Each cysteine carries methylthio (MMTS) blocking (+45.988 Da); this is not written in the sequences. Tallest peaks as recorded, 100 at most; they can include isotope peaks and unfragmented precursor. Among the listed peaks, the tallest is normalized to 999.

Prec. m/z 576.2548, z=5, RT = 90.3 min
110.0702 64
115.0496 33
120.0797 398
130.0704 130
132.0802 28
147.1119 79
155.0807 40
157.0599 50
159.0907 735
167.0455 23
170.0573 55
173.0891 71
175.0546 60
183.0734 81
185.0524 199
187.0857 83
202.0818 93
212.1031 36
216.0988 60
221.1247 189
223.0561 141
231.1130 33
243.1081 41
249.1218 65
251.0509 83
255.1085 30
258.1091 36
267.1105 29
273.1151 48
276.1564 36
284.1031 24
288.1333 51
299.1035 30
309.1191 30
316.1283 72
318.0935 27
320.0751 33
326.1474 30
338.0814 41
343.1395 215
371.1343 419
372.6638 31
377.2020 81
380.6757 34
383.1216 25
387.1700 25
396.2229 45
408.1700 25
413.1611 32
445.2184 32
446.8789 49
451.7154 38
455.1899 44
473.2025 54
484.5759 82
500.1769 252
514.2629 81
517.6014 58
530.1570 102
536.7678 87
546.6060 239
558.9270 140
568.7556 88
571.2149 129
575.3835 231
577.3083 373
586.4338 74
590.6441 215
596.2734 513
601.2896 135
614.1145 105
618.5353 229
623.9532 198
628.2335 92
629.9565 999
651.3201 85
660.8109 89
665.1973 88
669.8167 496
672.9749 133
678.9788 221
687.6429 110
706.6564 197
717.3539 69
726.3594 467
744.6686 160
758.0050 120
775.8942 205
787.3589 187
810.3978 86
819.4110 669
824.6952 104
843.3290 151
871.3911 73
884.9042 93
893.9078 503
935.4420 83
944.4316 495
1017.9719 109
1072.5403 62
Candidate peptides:
  SN[Ammonia-loss]WEAGNTFTCSVLHEGLHNHHTEK [70%]
Measured neutral mass: 2876.238 Da
Fragment annotation:
  110.0702 immonium H
  120.0797 immonium F
  130.0704 y2-NH3²⁺
  147.1119 y1
  157.0599 a2
  159.0907 immonium W
  167.0455 b2-H2O
  185.0524 b2
  216.0988 int(NT)
  223.0561 int(TC-CO)
  243.1081 int(AGN)
  249.1218 y4-NH3²⁺
  251.0509 int(TC)
  258.1091 int(EAG)
  267.1105 int(HE)
  276.1564 y2
  284.1031 int(N[Ammonia-loss]W)
  288.1333 int(WE-CO)
  316.1283 int(WE)
  320.0751 int(TCS-H2O)
  338.0814 int(TCS)
  343.1395 a3
  371.1343 b3
  377.2020 y3
  446.8789 y11³⁺
  451.7154 y7²⁺
  484.5759 y12³⁺
  500.1769 b4
  514.2629 y4
  517.6014 y13³⁺
  536.7678 y9²⁺
  546.6060 y14³⁺
  571.2149 b5
  596.2734 y15³⁺
  601.2896 y10²⁺
  628.2335 b6
  629.9565 y16³⁺
  651.3201 y5
  660.8109 y11-H2O²⁺
  669.8167 y11²⁺
  678.9788 y17³⁺
  717.3539 y12-H2O²⁺
  726.3594 y12²⁺
  775.8942 y13²⁺
  810.3978 y14-H2O²⁺
  819.4110 y14²⁺
  843.3290 b8
  884.9042 y15-H2O²⁺
  893.9078 y15²⁺
  944.4316 y16²⁺
  1017.9719 y17²⁺

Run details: The digesting enzyme was trypsin. Instrument | LTQ Orbitrap Elite.